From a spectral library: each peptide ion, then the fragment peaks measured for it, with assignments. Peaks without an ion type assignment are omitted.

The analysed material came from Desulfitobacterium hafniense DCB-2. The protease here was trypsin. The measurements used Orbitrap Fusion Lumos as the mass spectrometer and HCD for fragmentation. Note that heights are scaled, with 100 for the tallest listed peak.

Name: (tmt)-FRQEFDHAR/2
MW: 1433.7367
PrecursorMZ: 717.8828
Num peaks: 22
110.072 32 immonium H
112.088 6 immonium R-17
175.121 55 y1
209.105 12 internal-HA
230.172 16 intact tag
246.158 11 y2
366.192 15 y3-17
377.244 9 b1
383.219 100 y3
395.730 9 b4^2
526.777 36 b6^2
533.347 10 b2
595.306 11 b7^2
645.315 8 y5
709.370 60 parent-17^2
762.456 6 a4
773.419 13 b4-17
790.450 10 b4
920.489 8 b5-17
937.519 7 b5
1035.519 51 b6-17
1052.546 58 b6
Assignment confidence: 99%

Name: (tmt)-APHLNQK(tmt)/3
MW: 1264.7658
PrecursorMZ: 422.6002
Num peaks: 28
110.072 52 immonium H
207.126 12 internal-PH-28
228.136 2 internal-LN
230.172 60 intact tag
235.121 9 internal-PH
244.160 2 y2-17^2
251.152 2 internal-HL
268.166 33 b3^2
273.215 14 a1
301.210 100 b1
324.709 3 b4^2
370.269 3 a2
376.280 37 y1
381.731 4 b5^2
398.264 61 b2
416.925 2 parent-17^3
434.768 2 y5^2
486.329 4 y2-18
487.313 12 y2-17
504.340 24 y2
507.330 26 a3
535.325 57 b3
601.357 14 y3-17
618.384 38 y3
620.415 2 a4
648.409 2 b4
714.443 4 y4-17
731.469 11 y4
Assignment confidence: 99%